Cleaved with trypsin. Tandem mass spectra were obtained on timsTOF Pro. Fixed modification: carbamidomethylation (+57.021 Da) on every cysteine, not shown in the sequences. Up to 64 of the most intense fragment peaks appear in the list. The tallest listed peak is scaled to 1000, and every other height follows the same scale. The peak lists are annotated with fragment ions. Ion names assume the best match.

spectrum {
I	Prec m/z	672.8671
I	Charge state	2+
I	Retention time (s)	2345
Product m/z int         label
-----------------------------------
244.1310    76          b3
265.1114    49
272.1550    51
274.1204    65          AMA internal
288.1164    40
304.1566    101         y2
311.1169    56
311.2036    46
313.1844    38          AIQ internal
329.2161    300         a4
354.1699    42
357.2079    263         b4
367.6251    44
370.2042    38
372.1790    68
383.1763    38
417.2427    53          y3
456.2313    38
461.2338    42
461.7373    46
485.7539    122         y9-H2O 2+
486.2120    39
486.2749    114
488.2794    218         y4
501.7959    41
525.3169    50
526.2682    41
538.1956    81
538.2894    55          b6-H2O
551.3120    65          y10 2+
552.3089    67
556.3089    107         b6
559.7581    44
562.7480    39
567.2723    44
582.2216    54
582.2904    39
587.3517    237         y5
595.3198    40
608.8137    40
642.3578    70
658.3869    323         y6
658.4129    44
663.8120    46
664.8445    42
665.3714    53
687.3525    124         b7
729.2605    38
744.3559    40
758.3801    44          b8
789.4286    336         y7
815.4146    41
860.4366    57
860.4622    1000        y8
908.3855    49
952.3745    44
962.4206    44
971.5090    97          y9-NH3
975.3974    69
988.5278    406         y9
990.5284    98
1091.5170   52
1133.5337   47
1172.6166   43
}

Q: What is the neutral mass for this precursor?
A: Subtract 1.00728 from the m/z and multiply the result by 2: 1343.720 Da.

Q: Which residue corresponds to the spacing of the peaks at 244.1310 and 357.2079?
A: That is a gap of 113.0769, so it matches leucine or isoleucine (L/I) (residue mass 113.0841).

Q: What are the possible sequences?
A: TAAIQAMAVAIRE
Estimated probability: 99%

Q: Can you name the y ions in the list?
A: y2, y3, y4, y5, y6, y7, y8, y9 and y10.